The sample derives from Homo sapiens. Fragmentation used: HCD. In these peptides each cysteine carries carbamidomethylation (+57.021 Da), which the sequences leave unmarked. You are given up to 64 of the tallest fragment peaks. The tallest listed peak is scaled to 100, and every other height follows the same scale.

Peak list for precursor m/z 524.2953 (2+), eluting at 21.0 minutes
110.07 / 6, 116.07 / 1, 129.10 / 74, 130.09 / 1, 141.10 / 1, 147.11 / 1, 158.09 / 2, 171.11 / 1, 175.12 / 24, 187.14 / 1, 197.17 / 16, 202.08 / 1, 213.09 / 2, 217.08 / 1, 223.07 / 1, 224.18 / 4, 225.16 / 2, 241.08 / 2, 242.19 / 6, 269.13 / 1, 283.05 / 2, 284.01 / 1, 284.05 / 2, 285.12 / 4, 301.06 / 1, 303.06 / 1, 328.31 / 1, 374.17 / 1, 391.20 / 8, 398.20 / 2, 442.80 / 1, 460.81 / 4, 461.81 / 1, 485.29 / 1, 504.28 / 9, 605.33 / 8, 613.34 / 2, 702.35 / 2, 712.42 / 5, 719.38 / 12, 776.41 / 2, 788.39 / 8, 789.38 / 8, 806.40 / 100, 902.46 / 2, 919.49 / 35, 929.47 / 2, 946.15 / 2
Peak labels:
m/z 175.12: y1
m/z 391.20: y3
m/z 504.28: y4
m/z 605.33: y5
m/z 719.38: y6
m/z 806.40: y7
m/z 919.49: y8
m/z 242.19: b2
m/z 158.09: y1-17
m/z 374.17: y3-17
m/z 702.35: y6-17
m/z 788.39: y7-18
m/z 789.38: y7-17
m/z 902.46: y8-17
m/z 224.18: b2-18
m/z 225.16: b2-17
m/z 202.08: internal-SN
m/z 217.08: internal-SE
Peptide: KISNTISER
How sure: secure
Formula: C43H78N14O16
Theoretical neutral mass: 1046.5720 Da
Cleavages seen: 7 of 8
Source protein: Polyunsaturated fatty acid 5-lipoxygenase (ALOX5, P09917)
Residues: 214-222
Organism: Homo sapiens
Observed mass: 1046.576 Da